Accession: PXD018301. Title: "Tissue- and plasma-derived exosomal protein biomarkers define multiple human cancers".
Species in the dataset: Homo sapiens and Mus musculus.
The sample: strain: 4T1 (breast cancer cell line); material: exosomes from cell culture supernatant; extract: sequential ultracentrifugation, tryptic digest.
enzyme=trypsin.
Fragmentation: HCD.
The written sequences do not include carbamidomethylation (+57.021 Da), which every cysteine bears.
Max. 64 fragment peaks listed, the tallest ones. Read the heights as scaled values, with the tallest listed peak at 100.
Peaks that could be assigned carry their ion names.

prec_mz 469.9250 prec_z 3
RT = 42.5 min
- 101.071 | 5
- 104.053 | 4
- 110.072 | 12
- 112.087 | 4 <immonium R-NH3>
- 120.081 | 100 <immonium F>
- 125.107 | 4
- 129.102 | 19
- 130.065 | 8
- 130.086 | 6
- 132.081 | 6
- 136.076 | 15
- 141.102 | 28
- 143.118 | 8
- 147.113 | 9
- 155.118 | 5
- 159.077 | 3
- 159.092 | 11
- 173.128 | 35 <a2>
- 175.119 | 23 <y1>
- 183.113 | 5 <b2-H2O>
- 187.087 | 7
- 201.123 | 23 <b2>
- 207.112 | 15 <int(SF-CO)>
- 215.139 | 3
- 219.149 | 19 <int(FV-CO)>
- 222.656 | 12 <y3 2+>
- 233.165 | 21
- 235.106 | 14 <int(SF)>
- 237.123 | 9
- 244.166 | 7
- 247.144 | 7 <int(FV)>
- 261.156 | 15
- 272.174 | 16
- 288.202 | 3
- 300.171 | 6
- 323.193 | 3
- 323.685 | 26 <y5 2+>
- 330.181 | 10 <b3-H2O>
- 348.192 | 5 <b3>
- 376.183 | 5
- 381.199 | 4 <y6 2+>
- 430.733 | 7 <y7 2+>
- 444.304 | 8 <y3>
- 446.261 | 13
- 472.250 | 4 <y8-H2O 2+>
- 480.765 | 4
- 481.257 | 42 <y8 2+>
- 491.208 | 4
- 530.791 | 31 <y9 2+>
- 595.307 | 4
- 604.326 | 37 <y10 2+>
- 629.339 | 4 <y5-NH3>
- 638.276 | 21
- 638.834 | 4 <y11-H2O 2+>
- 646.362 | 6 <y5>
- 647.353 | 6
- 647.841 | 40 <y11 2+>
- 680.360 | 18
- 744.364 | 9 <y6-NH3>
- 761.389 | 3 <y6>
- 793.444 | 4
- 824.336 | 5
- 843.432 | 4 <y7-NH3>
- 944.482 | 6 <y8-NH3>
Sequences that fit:
#1 LSFVTVDSN[+0.9840]LRR | firm
Molecular formula: C61H102N18O20
Monoisotopic mass: 1406.7518 Da
Matched intensity: 61%
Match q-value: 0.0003
Source protein: Alpha-2-macroglobulin (A2M, Q7SIH1)
Organism: Bos taurus